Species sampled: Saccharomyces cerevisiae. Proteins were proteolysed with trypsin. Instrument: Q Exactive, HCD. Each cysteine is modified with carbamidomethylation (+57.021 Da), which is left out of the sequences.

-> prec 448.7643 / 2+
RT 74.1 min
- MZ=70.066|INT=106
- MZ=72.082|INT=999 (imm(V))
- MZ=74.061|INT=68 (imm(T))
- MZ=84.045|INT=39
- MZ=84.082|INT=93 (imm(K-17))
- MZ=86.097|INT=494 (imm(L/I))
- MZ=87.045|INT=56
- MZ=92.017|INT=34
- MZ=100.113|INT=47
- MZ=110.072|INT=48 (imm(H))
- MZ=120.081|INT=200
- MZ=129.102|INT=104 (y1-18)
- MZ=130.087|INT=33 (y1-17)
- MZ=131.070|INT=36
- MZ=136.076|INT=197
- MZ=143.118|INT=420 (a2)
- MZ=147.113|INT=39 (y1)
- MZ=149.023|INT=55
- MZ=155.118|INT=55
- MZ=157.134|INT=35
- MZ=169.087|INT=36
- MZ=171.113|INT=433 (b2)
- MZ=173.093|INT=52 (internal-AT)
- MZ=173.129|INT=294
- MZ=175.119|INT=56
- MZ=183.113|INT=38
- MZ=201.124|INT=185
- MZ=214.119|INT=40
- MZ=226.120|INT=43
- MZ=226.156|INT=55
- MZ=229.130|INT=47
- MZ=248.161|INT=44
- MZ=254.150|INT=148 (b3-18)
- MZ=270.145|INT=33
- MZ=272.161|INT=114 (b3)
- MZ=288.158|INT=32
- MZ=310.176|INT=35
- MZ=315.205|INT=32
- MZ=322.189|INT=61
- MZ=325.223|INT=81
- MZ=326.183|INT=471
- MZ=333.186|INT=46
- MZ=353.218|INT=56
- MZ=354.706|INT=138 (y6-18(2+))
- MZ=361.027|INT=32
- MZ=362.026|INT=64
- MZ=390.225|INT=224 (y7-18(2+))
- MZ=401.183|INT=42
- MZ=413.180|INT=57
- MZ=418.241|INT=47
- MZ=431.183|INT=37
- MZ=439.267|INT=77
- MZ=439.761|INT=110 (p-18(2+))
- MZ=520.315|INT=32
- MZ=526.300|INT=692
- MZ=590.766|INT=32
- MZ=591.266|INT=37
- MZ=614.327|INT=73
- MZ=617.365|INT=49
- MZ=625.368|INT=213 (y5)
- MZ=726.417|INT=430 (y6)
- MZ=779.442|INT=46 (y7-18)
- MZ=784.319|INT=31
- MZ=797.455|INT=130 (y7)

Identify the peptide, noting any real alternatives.
#1 VATIIHDK (prob. 95%)

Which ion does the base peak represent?
m/z 72.082 is imm(V): the immonium ion of valine.

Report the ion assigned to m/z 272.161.
Ion b3 is the peak at m/z 272.161: the first 3 residues (VAT), charge 1+.

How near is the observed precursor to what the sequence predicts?
That is an error of +1.5 ppm, since the calculated m/z is 448.7636.